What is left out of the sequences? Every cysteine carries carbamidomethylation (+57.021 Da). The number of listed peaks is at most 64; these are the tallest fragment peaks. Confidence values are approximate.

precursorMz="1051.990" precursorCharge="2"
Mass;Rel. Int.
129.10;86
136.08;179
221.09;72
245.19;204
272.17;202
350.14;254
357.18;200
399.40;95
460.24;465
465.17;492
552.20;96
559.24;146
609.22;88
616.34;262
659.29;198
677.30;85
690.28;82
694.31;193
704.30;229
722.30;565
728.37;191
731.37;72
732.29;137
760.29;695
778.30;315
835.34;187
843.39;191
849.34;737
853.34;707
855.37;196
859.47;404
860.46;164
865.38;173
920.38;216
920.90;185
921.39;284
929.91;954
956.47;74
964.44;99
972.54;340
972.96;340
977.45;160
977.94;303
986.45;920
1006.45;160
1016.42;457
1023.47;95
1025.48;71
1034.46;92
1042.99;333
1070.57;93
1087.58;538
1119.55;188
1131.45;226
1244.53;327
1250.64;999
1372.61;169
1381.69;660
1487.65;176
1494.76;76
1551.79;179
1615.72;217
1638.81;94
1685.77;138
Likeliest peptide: YGEDSGLMYDLKDQGGELL
Match probability: 99%
Mods: none
Calculated mass: 2101.9514 Da
Cleavages seen: 16 of 18
From protein: Histidine--tRNA ligase, mitochondrial (HARS2, P49590)
Species: Homo sapiens
Residues whose order the peaks leave open: Y1-G2
Peak annotations: 136.08 Y immonium, 221.09 b2, 245.19 y2, 350.14 b3, 357.18 int GGEL, 465.17 b4, 552.20 b5, 609.22 b6, 616.34 y6, 694.31 a7, 704.30 b7-H2O, 722.30 b7, 731.37 y7, 835.34 b8-H2O, 853.34 b8, 859.47 y8, 865.38 b16^2, 920.90 b17-H2O^2, 921.39 b17-NH3^2, 929.91 b17^2, 972.54 y9, 977.45 b18-H2O^2, 977.94 b18-NH3^2, 986.45 b18^2, 1016.42 b9, 1042.99 precursor-H2O^2, 1087.58 y10, 1131.45 b10, 1244.53 b11, 1250.64 y11, 1372.61 b12, 1381.69 y12, 1487.65 b13, 1494.76 y13, 1551.79 y14, 1615.72 b14, 1638.81 y15

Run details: Origin (species): Homo sapiens. Fragmented by HCD.